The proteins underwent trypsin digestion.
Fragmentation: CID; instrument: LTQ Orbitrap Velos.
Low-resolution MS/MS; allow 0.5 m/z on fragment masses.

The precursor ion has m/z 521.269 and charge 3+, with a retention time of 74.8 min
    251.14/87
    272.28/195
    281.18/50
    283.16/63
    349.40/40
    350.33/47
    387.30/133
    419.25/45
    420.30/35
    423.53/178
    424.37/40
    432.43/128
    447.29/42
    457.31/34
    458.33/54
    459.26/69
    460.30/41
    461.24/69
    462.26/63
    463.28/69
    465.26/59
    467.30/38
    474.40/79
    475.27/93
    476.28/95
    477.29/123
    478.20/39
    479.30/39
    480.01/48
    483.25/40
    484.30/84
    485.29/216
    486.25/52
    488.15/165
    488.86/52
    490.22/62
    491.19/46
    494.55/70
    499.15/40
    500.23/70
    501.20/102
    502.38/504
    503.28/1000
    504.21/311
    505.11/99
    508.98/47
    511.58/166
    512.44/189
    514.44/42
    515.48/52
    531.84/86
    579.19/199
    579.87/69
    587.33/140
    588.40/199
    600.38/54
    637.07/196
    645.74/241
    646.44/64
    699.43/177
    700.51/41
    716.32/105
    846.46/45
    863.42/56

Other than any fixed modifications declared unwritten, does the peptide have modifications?
Modifications to report: none.

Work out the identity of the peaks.
272.28  y2
387.30  y3
500.23  y4
587.33  y5
716.32  y6
863.42  y7
432.43  y7++
600.38  b5
699.43  b6
488.15  b8++
531.84  b9++
588.40  b10++
645.74  b11++
637.07  b11-H2O++
700.51  b6 isotope

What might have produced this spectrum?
{"RITDNVFESLDPR": "99%"}

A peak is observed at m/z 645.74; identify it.
m/z 645.74 is identified as b11++, representing the first 11 residues (RITDNVFESLD), charge 2+.

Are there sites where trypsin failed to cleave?
The missed-cleavage count is 1, with no cut after R1.

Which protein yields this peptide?
DNA-directed RNA polymerase subunit beta' (rpoC, O51349), residues 1072 to 1084.

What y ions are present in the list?
y2, y3, y4, y5, y6 and y7.